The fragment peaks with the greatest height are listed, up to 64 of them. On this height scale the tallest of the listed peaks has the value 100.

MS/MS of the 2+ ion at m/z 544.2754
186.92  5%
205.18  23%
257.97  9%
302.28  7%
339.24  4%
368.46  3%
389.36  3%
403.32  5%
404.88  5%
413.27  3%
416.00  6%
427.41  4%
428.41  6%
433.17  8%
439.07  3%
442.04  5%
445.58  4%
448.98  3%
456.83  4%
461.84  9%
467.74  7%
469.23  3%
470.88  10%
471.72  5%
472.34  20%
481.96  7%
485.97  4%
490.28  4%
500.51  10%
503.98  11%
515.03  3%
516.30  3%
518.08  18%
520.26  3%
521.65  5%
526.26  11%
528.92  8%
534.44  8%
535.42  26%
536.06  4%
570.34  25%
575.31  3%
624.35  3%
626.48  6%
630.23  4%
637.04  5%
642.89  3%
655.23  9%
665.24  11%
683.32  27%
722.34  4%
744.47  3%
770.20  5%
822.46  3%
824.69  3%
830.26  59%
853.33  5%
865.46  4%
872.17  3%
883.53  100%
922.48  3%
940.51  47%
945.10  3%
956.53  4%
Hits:
1. SGLFLHDLGE, firm, 99%
Formula: C49H74N12O16
Error: +1.5 ppm
Share of listed intensity explained: 63%
Bond coverage: 7 of 9
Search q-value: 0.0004
Observed mass: 1086.536 Da
Ion assignments:
186.92  5% "?"
205.18  23% "y2"
257.97  9% "b3"
302.28  7% "?"
339.24  4% "?"
368.46  3% "?"
389.36  3% "?"
403.32  5% "?"
404.88  5% "?"
413.27  3% "?"
416.00  6% "?"
427.41  4% "?"
428.41  6% "?"
433.17  8% "y4"
439.07  3% "?"
442.04  5% "?"
445.58  4% "?"
448.98  3% "?"
456.83  4% "?"
461.84  9% "?"
467.74  7% "?"
469.23  3% "?"
470.88  10% "b9^2"
471.72  5% "?"
472.34  20% "y8^2"
481.96  7% "?"
485.97  4% "?"
490.28  4% "?"
500.51  10% "?"
503.98  11% "?"
515.03  3% "?"
516.30  3% "?"
518.08  18% "b5"
520.26  3% "?"
521.65  5% "?"
526.26  11% "?"
528.92  8% "?"
534.44  8% "?"
535.42  26% "prec-18^2"
536.06  4% "?"
570.34  25% "y5"
575.31  3% "?"
624.35  3% "?"
626.48  6% "?"
630.23  4% "?"
637.04  5% "?"
642.89  3% "?"
655.23  9% "b6"
665.24  11% "y6-18"
683.32  27% "y6"
722.34  4% "?"
744.47  3% "?"
770.20  5% "?"
822.46  3% "?"
824.69  3% "?"
830.26  59% "y7"
853.33  5% "?"
865.46  4% "b8-18"
872.17  3% "?"
883.53  100% "b8"
922.48  3% "b9-18"
940.51  47% "b9"
945.10  3% "?"
956.53  4% "?"

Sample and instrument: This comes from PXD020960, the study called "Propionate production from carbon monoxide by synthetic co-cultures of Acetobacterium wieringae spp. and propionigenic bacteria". Species listed for the study: Acetobacterium wieringae and Anaerotignum neopropionicum DSM 3847. Sample details: strain: Acetobacterium wieringae strain JM + Anaerotignum neopropionicum DSM 3847; material: cell pellet; treatment: carbon monoxide with 20 mM acetate; medium: basal medium with 1 mM formate, 0.1 g/L yeast extract, 20 mM acetate, CO/N2/CO2 (50:30:20) headspace; time: day 15; extract: SDS lysate, in-gel trypsin digest; fraction: gel slice 2. The protease here was trypsin. MS instrument: LTQ Orbitrap | fragmentation: CID. Low-resolution MS/MS; allow 0.5 m/z on fragment masses.